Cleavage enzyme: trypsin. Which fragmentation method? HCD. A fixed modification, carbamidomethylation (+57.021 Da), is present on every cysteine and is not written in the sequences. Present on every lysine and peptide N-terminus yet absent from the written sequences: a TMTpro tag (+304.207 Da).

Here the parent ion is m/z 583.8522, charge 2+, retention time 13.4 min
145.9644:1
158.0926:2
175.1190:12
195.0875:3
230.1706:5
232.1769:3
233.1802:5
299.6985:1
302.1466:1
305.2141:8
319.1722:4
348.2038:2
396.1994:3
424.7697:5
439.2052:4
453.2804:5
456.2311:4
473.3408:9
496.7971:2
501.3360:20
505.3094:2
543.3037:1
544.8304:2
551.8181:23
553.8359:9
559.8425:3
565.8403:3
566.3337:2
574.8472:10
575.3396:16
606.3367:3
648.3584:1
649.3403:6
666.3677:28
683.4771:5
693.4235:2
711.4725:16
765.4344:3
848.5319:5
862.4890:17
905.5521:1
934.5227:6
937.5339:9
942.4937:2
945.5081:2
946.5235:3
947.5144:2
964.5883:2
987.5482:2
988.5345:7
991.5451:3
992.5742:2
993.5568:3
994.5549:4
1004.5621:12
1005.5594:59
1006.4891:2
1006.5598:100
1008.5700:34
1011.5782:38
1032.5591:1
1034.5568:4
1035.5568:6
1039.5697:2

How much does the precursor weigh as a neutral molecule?
First m/z − 1.00728, then × 2: 1165.690 Da.

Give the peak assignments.
666.3677 y6+, 501.3360 b2+, 711.4725 b4+, 575.3396 parent-NH3++, 175.1190 y1+, 574.8472 parent-H2O++, 473.3408 a2+, 305.2141 tag ion, 649.3403 y6-NH3+, 683.4771 a4+, 424.7697 b5++, 848.5319 b5+, 453.2804 b6++, 319.1722 y3+, 456.2311 y4+, 439.2052 y4-NH3+, 765.4344 y7+, 158.0926 y1-NH3+, 348.2038 int PIH, 496.7971 b7++, 648.3584 y6-H2O+, 302.1466 y3-NH3+, 905.5521 b6+

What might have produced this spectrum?
PVPIHGSR
Confidence: very strong, 99%

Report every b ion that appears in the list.
b2, b4, b5, b6 and b7.

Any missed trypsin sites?
The peptide contains none.

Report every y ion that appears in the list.
y1, y3, y4, y6 and y7.